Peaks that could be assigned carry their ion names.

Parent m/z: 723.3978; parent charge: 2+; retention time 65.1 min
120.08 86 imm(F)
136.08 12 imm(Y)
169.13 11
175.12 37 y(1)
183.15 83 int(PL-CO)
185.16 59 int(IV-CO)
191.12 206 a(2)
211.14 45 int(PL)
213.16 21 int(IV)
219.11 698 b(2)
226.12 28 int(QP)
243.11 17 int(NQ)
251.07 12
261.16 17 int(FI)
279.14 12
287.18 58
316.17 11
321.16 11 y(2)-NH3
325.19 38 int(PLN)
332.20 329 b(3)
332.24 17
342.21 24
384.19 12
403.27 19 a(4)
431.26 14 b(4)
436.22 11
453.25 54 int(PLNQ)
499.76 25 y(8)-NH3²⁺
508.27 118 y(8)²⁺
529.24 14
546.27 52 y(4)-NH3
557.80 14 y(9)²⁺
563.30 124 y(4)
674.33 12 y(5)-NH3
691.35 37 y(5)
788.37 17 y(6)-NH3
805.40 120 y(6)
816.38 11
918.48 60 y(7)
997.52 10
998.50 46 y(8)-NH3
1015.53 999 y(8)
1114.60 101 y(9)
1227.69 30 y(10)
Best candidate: AFIVPLNQPQYR 0.99
Modified residues: none; Bonds covered: 8 of 11; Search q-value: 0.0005; Source protein: Peptidase M14 (GCM10007049_30130, A0A918Q5L1); Residues: 438-449; Organism: Echinicola pacifica

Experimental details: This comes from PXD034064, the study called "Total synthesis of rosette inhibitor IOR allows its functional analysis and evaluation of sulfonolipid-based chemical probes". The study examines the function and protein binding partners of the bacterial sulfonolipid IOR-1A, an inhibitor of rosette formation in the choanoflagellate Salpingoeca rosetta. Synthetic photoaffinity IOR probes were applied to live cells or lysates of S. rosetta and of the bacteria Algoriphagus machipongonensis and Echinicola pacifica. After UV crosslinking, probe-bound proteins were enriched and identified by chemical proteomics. Cleavage enzyme: trypsin.